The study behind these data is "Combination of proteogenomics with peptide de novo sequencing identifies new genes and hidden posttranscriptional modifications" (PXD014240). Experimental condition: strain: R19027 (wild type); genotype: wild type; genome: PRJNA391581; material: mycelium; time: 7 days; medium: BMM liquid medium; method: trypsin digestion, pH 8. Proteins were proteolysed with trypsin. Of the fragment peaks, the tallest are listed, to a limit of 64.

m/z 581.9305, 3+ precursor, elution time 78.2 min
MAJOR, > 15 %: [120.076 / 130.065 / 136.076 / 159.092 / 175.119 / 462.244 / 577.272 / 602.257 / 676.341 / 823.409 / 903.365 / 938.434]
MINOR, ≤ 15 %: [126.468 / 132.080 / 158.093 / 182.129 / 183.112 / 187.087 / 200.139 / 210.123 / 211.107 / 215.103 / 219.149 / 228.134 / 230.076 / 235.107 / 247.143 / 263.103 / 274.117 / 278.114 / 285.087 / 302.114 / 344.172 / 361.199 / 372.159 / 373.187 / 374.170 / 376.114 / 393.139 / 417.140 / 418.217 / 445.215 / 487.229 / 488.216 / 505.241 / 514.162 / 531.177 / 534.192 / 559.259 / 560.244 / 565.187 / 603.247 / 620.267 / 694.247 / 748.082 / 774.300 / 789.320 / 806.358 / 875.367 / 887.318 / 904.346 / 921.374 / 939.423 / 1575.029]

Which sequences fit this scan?
#1 QVYNDWDFVDTWR: confident, 99%

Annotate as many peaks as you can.
136.076 = imm Y; 158.093 = y1-NH3; 159.092 = imm W; 175.119 = y1; 200.139 = a2; 210.123 = b2-H2O; 211.107 = b2-NH3; 215.103 = int. VD; 219.149 = int. FV-CO; 228.134 = b2; 230.076 = int. ND; 235.107 = int. DF-CO; 247.143 = int. FV; 263.103 = int. DF; 274.117 = int. DW-CO; 278.114 = int. YN; 302.114 = int. DW; 344.172 = y2-NH3; 361.199 = y2; 373.187 = b3-H2O; 374.170 = b3-NH3; 393.139 = int. YND; 417.140 = int. DWD; 445.215 = y3-NH3; 462.244 = y3; 487.229 = b4-H2O; 488.216 = b4-NH3; 505.241 = b4; 559.259 = y4-H2O; 560.244 = y4-NH3; 577.272 = y4; 602.257 = b5-H2O; 620.267 = b5; 676.341 = y5; 789.320 = b6-NH3; 823.409 = y6; 903.365 = b7-H2O; 904.346 = b7-NH3; 921.374 = b7; 938.434 = y7

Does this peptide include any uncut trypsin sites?
Zero.